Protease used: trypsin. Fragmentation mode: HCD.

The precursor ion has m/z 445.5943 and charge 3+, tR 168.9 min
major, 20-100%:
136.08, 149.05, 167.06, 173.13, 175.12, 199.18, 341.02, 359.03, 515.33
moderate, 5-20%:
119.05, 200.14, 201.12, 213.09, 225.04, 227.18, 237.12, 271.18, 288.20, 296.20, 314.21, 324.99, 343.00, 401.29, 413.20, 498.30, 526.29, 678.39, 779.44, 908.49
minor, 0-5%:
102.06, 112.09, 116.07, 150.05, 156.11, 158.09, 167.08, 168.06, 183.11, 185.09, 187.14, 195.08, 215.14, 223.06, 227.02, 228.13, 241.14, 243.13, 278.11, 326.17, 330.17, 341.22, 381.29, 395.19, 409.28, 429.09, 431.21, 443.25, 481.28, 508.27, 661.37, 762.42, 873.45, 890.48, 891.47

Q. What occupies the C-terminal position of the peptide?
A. Arginine, symbol R.

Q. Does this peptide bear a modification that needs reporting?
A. None.

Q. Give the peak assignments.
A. 175.12 is y1 +R, 288.20 is y2 +L, 401.29 is y3 +L, 515.33 is y4 +N, 678.39 is y5 +Y, 779.44 is y6 +T, 908.49 is y7 +E, 227.18 is b2 +II, 314.21 is b3 +S, 158.09 is y1-NH3, 271.18 is y2-NH3, 498.30 is y4-NH3, 661.37 is y5-NH3, 762.42 is y6-NH3, 890.48 is y7-H2O, 296.20 is b3-H2O, 409.28 is b4-H2O, 199.18 is a2, 173.13 is internal IS-CO, 183.11 is internal IS-H2O, 200.14 is internal NL-CO, 201.12 is internal IS, 215.14 is internal LE-CO, 228.13 is internal NL, 243.13 is internal LE, 278.11 is internal YN, 341.22 is internal NLL, 431.21 is internal SLET, 443.25 is internal ISLE, 102.06 is imm(E), 112.09 is imm(R-NH3), 136.08 is imm(Y)

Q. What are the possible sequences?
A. IISLETYNLLR - firm

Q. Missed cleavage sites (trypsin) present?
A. No, none.

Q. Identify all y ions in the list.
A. y1, y2, y3, y4, y5, y6 and y7.